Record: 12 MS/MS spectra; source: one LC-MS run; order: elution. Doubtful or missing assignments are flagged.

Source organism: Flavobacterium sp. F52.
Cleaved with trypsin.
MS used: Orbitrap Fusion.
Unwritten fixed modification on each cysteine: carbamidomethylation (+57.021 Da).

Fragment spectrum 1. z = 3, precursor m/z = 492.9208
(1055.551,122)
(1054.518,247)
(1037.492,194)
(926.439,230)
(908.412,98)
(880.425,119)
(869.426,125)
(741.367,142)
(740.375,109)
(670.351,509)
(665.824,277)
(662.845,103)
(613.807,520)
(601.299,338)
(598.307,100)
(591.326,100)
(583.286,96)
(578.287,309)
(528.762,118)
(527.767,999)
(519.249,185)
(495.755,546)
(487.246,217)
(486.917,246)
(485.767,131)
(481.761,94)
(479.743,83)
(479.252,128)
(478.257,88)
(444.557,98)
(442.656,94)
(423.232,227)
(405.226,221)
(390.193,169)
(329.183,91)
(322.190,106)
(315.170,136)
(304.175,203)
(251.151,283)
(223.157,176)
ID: HLATPAERNPNEK (firm, 99%)
Ion assignments: 223.157 (a(2)); 251.151 (b(2)); 304.175 (b(3)-H2O); 322.190 (b(3)); 390.193 (y(3)); 405.226 (b(4)-H2O); 423.232 (b(4)); 486.917 (p-H2O³⁺); 487.246 (y(4)); 495.755 (b(9)²⁺); 519.249 (y(9)-NH3²⁺); 527.767 (y(9)²⁺); 578.287 (y(10)²⁺); 583.286 (y(5)-H2O); 591.326 (b(6)); 601.299 (y(5)); 613.807 (y(11)²⁺); 665.824 (b(12)²⁺); 670.351 (y(12)²⁺); 740.375 (y(6)-NH3); 869.426 (y(7)-NH3); 1037.492 (y(9)-NH3); 1054.518 (y(9))

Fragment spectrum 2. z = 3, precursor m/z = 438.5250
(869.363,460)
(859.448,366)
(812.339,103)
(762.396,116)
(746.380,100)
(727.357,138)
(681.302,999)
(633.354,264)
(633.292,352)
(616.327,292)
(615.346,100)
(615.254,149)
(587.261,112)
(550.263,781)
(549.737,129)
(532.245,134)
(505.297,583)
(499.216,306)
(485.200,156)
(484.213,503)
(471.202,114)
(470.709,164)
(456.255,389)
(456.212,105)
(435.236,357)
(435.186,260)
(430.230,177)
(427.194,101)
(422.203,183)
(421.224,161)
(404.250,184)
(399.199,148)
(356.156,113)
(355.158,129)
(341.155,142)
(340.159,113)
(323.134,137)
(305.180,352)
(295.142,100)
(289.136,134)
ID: QSTGAGMMDCKK (firm, 99%)
Ion assignments: 341.155 (y(5)²⁺); 356.156 (b(4)-H2O); 427.194 (b(5)-H2O); 435.186 (y(7)²⁺); 435.236 (y(3)); 470.709 (y(8)²⁺); 484.213 (b(6)-H2O); 485.200 (b(6)-NH3); 499.216 (y(9)²⁺); 549.737 (y(10)²⁺); 550.263 (y(4)); 615.254 (b(7)-H2O); 681.302 (y(5)); 812.339 (y(6)); 869.363 (y(7))
Looks chimeric with: NNKVPEQTVTGK/3 at m/z 438.90, with 305.180 (y(3)); 404.250 (y(4)); 456.255 (b(4)); 505.297 (y(5)); 633.354 (y(6)); 762.396 (y(7)); 859.448 (y(8))

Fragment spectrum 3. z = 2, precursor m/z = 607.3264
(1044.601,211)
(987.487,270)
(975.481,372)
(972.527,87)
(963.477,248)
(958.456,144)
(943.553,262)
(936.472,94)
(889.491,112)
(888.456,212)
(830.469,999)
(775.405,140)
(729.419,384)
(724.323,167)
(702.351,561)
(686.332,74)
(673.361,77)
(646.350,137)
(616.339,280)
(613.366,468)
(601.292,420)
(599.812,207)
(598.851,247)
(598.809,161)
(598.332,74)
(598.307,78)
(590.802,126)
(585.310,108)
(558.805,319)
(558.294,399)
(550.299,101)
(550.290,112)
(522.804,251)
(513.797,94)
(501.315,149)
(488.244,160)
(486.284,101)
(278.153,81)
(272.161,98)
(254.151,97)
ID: TERVDPEVLR (tentative, 60%)
Ion assignments: 598.332 (p-H2O²⁺); 598.809 (p-NH3²⁺); 601.292 (b(5)); 613.366 (y(5))
Looks chimeric with: VATITIDRPTK/2 at m/z 607.86, with 272.161 (b(3)); 501.315 (y(4)); 616.339 (y(5)); 830.469 (y(7)); 943.553 (y(8)); 1044.601 (y(9))

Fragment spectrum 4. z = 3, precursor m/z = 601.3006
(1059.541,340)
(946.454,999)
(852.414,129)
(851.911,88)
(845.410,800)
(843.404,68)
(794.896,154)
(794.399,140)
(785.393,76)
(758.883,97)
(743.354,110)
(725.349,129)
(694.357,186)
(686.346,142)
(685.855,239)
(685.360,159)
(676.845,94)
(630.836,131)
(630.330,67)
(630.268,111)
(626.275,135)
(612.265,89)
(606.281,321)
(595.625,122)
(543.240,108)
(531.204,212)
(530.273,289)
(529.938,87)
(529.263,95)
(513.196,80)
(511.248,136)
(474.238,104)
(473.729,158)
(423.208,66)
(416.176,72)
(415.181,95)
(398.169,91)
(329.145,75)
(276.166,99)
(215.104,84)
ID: VNPLMDIYVSFNFSR (tentative, 60%); VNGSEKYKDESFTGIK (speculative, 15%)
Ion assignments (first sequence): 595.625 (p-NH3³⁺); 794.896 (y(13)²⁺); 843.404 (y(14)-NH3²⁺); 851.911 (y(14)²⁺); 852.414 (y(14)²⁺+i); 946.454 (b(8))

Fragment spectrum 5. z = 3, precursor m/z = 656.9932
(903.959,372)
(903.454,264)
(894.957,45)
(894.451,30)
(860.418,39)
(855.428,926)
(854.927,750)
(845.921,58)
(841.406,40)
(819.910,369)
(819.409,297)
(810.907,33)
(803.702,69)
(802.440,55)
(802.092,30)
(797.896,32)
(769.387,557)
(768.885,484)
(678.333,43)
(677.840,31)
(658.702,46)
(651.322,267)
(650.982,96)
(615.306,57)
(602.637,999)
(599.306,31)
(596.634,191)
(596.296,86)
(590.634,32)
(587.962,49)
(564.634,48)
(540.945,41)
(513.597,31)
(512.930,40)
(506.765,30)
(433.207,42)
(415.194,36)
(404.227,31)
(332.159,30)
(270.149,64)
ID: YPATPERPVVEDYFGTK (good, 90%)
Ion assignments: 332.159 (b(3)); 415.194 (b(4)-H2O); 433.207 (b(4)); 602.637 (y(16)³⁺); 615.306 (y(5)); 650.982 (p-H2O³⁺); 651.322 (p-NH3³⁺); 768.885 (y(13)²⁺); 769.387 (y(13)²⁺+i); 819.409 (y(14)²⁺); 819.910 (y(14)²⁺+i); 845.921 (y(15)-H2O²⁺); 854.927 (y(15)²⁺); 855.428 (y(15)²⁺+i); 894.451 (b(8)-H2O); 903.454 (y(16)²⁺); 903.959 (y(16)²⁺+i)

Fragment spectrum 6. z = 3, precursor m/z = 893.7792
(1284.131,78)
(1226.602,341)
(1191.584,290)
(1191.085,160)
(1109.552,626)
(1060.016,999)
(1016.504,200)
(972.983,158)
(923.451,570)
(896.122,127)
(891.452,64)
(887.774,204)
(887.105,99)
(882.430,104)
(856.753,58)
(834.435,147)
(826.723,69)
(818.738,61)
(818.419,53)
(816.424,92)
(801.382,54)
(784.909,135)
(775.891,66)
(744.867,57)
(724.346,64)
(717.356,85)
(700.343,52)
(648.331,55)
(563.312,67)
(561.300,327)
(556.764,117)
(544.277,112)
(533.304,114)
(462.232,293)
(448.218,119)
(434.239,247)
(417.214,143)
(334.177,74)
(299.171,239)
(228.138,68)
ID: INAYVSSVGPIHLDTPYQDLDFSK (good, 90%)
Ion assignments: 228.138 (b(2)); 299.171 (b(3)); 334.177 (internal AYV); 434.239 (a(4)); 448.218 (internal NAYV); 462.232 (b(4)); 533.304 (a(5)); 544.277 (b(5)-NH3); 556.764 (y(9)²⁺); 561.300 (b(5)); 648.331 (b(6)); 717.356 (b(7)-H2O); 724.346 (y(6)); 775.891 (b(15)-NH3²⁺); 816.424 (b(8)-H2O); 834.435 (b(8)); 887.774 (p-H2O³⁺); 891.452 (b(9)); 923.451 (y(16)²⁺); 972.983 (y(17)²⁺); 1016.504 (y(18)²⁺); 1060.016 (y(19)²⁺); 1109.552 (y(20)²⁺); 1191.085 (y(21)²⁺); 1191.584 (y(21)²⁺+i); 1226.602 (y(22)²⁺)

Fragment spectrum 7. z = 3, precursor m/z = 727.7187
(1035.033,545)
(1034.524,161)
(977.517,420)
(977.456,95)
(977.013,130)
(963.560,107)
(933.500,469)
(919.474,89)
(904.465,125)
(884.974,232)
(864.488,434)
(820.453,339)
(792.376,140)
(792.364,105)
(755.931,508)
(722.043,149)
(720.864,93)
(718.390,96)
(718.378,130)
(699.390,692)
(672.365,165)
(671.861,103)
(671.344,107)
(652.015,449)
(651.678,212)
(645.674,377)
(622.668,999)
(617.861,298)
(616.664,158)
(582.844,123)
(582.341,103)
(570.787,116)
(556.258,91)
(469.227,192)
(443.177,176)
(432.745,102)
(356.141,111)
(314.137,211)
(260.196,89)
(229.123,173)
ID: IDSPEELYATVVHPQIELK (firm, 99%)
Ion assignments: 260.196 (y(2)); 356.141 (internal PEE); 432.745 (y(7)²⁺); 443.177 (internal SPEE); 469.227 (internal PEEL); 582.341 (y(10)²⁺); 582.844 (y(10)²⁺+i); 617.861 (y(11)²⁺); 622.668 (y(16)³⁺); 651.678 (y(17)³⁺); 652.015 (y(17)³⁺+i); 699.390 (y(12)²⁺); 722.043 (p-NH3³⁺); 755.931 (y(13)²⁺); 820.453 (y(14)²⁺); 864.488 (y(7)); 884.974 (y(15)²⁺); 933.500 (y(16)²⁺); 963.560 (y(8)); 977.013 (y(17)²⁺); 1034.524 (y(18)²⁺)

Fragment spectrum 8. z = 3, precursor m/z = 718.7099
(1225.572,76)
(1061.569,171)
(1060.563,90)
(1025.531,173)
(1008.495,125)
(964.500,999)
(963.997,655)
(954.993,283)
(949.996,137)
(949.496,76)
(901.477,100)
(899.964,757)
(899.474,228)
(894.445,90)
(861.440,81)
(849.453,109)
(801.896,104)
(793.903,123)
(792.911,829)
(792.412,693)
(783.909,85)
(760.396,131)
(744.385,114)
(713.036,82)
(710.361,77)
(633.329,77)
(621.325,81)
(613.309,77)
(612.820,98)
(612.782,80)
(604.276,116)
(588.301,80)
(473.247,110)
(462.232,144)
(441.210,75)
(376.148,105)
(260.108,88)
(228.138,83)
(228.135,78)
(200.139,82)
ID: NIETIPHLEVFTAQVWEK (good, 90%)
Ion assignments: 200.139 (a(2)); 228.135 (b(2)); 462.232 (y(3)); 713.036 (p-NH3³⁺); 760.396 (y(6)); 792.412 (y(13)²⁺); 792.911 (y(13)²⁺+i); 861.440 (y(7)); 899.474 (y(15)²⁺); 901.477 (b(8)-NH3); 954.993 (y(16)-H2O²⁺); 963.997 (y(16)²⁺); 964.500 (y(16)²⁺+i)

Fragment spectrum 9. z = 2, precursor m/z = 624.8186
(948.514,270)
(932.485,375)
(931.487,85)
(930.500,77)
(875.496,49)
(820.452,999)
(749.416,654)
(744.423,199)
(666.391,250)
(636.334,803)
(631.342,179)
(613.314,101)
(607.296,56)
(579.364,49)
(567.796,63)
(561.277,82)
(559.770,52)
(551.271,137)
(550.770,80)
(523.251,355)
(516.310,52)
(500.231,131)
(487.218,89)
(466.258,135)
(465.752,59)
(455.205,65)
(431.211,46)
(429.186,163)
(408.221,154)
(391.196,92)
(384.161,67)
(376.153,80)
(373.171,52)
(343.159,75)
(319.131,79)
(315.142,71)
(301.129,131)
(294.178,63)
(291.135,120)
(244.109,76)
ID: GGWQAILDNFK (firm, 99%)
Ion assignments: 244.109 (internal GW); 294.178 (y(2)); 301.129 (b(3)); 315.142 (internal WQ); 343.159 (internal LDN); 391.196 (y(3)-NH3); 408.221 (y(3)); 429.186 (b(4)); 465.752 (y(8)-H2O²⁺); 500.231 (b(5)); 523.251 (y(4)); 567.796 (y(9)²⁺); 613.314 (b(6)); 636.334 (y(5)); 749.416 (y(6)); 820.452 (y(7)); 930.500 (y(8)-H2O); 931.487 (y(8)-NH3); 948.514 (y(8))

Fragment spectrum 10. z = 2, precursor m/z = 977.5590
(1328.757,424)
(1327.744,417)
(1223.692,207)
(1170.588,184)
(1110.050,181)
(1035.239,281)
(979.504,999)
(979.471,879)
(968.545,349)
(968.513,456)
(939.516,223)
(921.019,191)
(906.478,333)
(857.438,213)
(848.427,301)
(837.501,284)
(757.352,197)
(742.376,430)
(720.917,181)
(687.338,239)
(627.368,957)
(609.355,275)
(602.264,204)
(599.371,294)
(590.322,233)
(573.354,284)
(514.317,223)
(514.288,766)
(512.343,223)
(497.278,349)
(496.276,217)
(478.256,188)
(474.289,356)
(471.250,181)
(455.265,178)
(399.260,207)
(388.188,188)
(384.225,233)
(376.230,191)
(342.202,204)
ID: LTALDLPLSEDSLNVIIK (good, 90%)
Ion assignments: 342.202 (internal LDL); 399.260 (b(4)); 496.276 (b(5)-H2O); 514.288 (b(5)); 599.371 (a(6)); 609.355 (b(6)-H2O); 627.368 (b(6)); 720.917 (y(13)²⁺); 837.501 (b(8)); 921.019 (y(17)²⁺); 968.545 (p-H2O²⁺); 1327.744 (y(12)); 1328.757 (y(12)+i)

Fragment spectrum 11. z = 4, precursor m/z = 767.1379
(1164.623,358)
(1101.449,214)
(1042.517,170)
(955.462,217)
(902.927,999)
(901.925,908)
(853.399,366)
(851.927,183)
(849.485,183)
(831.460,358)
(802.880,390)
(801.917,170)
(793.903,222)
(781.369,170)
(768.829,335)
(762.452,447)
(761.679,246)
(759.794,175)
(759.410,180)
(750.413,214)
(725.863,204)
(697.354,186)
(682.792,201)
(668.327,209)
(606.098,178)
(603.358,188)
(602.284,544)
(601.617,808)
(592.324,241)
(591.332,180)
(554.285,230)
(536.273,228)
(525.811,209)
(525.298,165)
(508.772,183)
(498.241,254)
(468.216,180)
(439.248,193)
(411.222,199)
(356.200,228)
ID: DIIGHILSVTDVPTTAAFLDNMKDMGYK (good, 90%)
Ion assignments: 498.241 (y(4)); 525.298 (b(10)²⁺); 536.273 (b(5)); 601.617 (y(16)³⁺); 762.452 (b(7)); 802.880 (y(14)²⁺); 831.460 (b(8)-H2O); 849.485 (b(8)); 853.399 (y(15)²⁺); 901.925 (y(16)²⁺); 1101.449 (y(9)); 1164.623 (b(11))

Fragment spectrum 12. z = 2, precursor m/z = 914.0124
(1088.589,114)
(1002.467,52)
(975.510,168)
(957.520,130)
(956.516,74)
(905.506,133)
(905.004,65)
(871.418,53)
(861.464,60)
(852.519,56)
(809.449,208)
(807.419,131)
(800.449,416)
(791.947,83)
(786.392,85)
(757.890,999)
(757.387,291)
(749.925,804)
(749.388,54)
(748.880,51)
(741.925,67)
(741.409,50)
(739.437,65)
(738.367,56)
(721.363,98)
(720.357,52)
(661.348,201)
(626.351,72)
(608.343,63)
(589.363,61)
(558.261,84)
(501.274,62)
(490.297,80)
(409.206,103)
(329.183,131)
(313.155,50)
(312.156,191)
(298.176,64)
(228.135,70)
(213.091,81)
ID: NITPLSLLNTVSNELAK (good, 90%)
Ion assignments: 228.135 (b(2)); 298.176 (internal PLS); 312.156 (b(3)-NH3); 329.183 (b(3)); 409.206 (b(4)-NH3); 608.343 (b(6)-H2O); 626.351 (b(6)); 661.348 (y(6)); 739.437 (b(7)); 741.409 (y(14)-NH3²⁺); 749.925 (y(14)²⁺); 791.947 (y(15)-NH3²⁺); 800.449 (y(15)²⁺); 852.519 (b(8)); 861.464 (y(8)); 905.004 (p-H2O²⁺); 905.506 (p-NH3²⁺); 975.510 (y(9)); 1088.589 (y(10))